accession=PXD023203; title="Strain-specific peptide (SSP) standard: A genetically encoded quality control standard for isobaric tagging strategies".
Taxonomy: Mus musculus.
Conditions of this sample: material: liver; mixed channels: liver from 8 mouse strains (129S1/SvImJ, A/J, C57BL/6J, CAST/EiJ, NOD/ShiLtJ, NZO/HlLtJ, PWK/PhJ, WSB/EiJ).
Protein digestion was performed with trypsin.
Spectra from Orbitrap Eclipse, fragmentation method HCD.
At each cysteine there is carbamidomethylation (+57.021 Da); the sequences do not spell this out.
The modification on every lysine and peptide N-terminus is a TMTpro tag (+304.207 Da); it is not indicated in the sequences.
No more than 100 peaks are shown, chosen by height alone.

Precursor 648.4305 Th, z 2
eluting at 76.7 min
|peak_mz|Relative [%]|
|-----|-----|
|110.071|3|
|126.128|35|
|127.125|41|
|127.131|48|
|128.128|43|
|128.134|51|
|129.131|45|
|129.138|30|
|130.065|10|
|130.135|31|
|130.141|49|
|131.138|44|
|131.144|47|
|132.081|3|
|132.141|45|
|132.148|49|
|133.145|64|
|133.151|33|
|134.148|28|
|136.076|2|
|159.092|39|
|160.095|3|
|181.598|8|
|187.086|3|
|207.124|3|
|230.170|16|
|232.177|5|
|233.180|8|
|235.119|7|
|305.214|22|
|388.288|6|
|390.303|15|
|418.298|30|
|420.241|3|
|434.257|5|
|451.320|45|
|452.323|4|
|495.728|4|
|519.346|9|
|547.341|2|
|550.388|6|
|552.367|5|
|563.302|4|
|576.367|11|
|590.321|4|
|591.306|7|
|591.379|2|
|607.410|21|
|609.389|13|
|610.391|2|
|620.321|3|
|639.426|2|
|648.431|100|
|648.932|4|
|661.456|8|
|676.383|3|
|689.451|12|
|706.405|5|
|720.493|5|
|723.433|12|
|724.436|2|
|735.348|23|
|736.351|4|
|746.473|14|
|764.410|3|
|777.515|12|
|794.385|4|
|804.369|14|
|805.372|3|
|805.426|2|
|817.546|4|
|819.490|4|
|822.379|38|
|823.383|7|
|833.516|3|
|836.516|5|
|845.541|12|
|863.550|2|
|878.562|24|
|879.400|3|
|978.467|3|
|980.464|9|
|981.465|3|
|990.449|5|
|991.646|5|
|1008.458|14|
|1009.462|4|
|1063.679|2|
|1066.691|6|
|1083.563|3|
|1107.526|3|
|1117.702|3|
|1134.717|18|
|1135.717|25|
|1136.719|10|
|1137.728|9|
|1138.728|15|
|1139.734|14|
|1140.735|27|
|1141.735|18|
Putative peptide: ITGLGVK [99%]
Formula: C47[13C]14H108N10[15N]4O15
Calculated mass: 1294.8470 Da
Error: -0.4 ppm
Intensity explained: 67%
Bonds covered: 6 of 6
Measured neutral mass: 1294.846 Da
Order not fixed by the main ion series: none
Ion assignments: 648.431: p(2+) | 133.145: tag reporter | 128.134: tag reporter | 132.148: tag reporter | 130.141: tag reporter | 127.131: tag reporter | 131.144: tag reporter | 451.320: y1 | 132.141: tag reporter | 129.131: tag reporter | 131.138: tag reporter | 128.128: tag reporter | 127.125: tag reporter | 126.128: tag reporter | 133.151: tag reporter | 130.135: tag reporter | 129.138: tag reporter | 418.298: b1 | 134.148: tag reporter | 878.562: y6 | 305.214: whole tag | 607.410: y3 | 390.303: a1 | 746.473: b5 | 845.541: b6 | 689.451: b4 | 777.515: y5 | 576.367: b3 | 519.346: b2 | 661.456: a4 | 550.388: y2 | 720.493: y4 | 452.323: y1 iso1 | 817.546: a6 | 648.932: p(2+) iso1 | 639.426: p-18(2+)